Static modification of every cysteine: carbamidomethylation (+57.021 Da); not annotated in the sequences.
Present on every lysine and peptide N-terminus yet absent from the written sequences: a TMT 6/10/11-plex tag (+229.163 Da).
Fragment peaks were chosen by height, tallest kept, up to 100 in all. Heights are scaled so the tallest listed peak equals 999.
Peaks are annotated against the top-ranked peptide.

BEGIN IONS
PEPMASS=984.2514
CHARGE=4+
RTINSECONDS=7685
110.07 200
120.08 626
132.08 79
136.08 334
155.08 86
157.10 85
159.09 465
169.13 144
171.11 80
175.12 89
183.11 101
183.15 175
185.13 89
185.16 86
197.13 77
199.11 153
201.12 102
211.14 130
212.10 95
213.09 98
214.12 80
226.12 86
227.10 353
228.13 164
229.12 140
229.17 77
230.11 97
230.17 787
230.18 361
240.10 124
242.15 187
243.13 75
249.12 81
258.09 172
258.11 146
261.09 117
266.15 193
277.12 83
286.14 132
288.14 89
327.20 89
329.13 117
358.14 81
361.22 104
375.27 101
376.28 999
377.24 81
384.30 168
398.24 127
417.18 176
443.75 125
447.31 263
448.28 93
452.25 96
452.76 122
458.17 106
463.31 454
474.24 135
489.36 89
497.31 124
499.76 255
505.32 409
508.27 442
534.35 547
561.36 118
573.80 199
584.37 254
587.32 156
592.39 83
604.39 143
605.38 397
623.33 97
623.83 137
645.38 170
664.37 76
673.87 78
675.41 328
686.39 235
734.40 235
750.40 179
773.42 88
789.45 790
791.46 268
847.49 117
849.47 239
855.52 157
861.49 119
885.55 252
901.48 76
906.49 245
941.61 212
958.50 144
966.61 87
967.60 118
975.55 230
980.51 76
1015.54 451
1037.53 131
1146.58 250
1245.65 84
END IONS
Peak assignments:
  376.28 y1 +K
  463.31 y2 +S
  534.35 y3 +A
  605.38 y4 +A
  791.46 y5 +W
  906.49 y6 +D
  1037.53 y7 +M
  377.24 b1 +F
  448.28 b2 +A
  561.36 b3 +L
  675.41 b4 +N
  789.45 b5 +N
  1015.54 b7 +PE
  1146.58 b8 +M
  1245.65 b9 +V
  212.10 int(AAS-18)
  230.11 int(AAS)
  240.10 int(AEG-18)
  258.11 int(AEG)
  286.14 int(VEG)
  327.20 int(INV)
  329.13 int(PCA)
  358.14 int(PEM)
  417.18 int(MVEG)
  458.17 int(PCAE)
  120.08 immonium F
  159.09 immonium W
  230.17 whole tag
Hits:
* FALNNPEMVEGLVLINVNPCAEGWMDWAASK	99%
Modified residues: only the fixed ones
Chemical formula: C171[13C]8H275N41[15N]2O50S3
Calculated mass: 3932.9669 Da
Explained intensity: 43%
Cleavages seen: 15 of 30
Source protein: Protein NDRG1 (NDRG1, Q92597)
Position in protein: 149-179
Taxon: Homo sapiens

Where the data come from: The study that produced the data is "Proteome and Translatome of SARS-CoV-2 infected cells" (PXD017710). Sample: Homo sapiens. Conditions of this sample: run type: fraction series; material: cells; fraction: 7. The protein sample was treated with trypsin for digestion. Data were collected with HCD fragmentation on Q Exactive HF.